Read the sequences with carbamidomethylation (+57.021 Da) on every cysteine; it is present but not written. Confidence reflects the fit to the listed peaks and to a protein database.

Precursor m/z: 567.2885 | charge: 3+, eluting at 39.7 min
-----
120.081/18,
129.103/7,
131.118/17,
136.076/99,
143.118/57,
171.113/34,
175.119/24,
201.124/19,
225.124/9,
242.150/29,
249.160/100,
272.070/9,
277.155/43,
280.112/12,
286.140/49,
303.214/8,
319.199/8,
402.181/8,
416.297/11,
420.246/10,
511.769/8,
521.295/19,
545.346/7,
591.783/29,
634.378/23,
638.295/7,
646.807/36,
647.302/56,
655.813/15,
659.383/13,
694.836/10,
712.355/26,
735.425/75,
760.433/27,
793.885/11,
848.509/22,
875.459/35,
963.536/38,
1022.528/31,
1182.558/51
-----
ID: IYLQCFDTNELKR
Estimated confidence: almost certain, 99%
PTMs: only the fixed ones | Molecular formula: C75H118N20O23S | Explained intensity: 62% | Bonds covered: 12 of 12 | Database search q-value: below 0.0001 | Protein: glycerophosphodiester phosphodiesterase (glpQ, A0A6L9JQF9) | Position in protein: 201-213 | Organism: Photorhabdus laumondii
Fragment assignments: 120.081: Imm-F, 136.076: Imm-Y, 175.119: y1, 242.150: internal LQ, 249.160: a2, 277.155: b2, 303.214: y2, 402.181: internal LQC, 416.297: y3, 511.769: y8^2, 545.346: y4, 591.783: y9^2, 646.807: y10-H2O^2, 647.302: y10-NH3^2, 655.813: y10^2, 659.383: y5, 712.355: y11^2, 760.433: y6, 793.885: y12^2, 875.459: y7, 1022.528: y8, 1182.558: y9
Probably co-isolated: GLDITITTTAK/2 at m/z 567.32, with 171.113: b2, 286.140: b3, 319.199: y3, 420.246: y4, 521.295: y5, 634.378: y6, 735.425: y7, 848.509: y8, 963.536: y9

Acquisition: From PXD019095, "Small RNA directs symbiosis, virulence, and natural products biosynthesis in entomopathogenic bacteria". Source species: Photorhabdus laumondii. The peptides come from proteins digested with trypsin. The mass spectrometer used for acquisition was Q Exactive.